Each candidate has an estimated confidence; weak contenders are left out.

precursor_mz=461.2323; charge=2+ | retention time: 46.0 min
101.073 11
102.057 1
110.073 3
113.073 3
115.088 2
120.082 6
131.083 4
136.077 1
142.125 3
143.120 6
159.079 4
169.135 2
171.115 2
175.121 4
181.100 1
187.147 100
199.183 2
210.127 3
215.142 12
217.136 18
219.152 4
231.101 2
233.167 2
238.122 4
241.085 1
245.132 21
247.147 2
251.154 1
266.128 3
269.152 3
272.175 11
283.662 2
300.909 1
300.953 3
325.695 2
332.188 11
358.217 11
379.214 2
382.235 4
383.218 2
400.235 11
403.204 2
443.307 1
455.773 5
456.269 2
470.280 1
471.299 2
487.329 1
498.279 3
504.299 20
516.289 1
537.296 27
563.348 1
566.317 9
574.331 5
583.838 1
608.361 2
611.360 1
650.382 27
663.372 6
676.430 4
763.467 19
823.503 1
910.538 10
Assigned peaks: [(175.12, "y1 +R"), (566.32, "y4 +PFF"), (283.66, "y4^2"), (663.37, "y5 +P"), (332.19, "y5^2"), (241.09, "b2-H2O"), (102.06, "a1"), (231.10, "a2"), (120.08, "imm. F")]
ID: EEPPFFR 0.90
PTMs: none; Theoretical neutral mass: 920.4392 Da; Share of listed intensity explained: 9%; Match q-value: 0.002
Probable second peptide in the scan: TLGTPFIIHQPR, 3+, precursor 460.60. Ions: b2 215.14, y2 272.18, y3 400.24, y4 537.30, y5 650.38, y6 763.47, y7 910.54

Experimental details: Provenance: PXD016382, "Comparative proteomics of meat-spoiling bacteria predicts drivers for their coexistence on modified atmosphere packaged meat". Conditions of this sample: material: bacterial cells; medium: meat simulation medium; time: exponential growth phase. The digest was prepared with trypsin. The mass spectrometer used was Q Exactive HF-X, with HCD as the fragmentation method.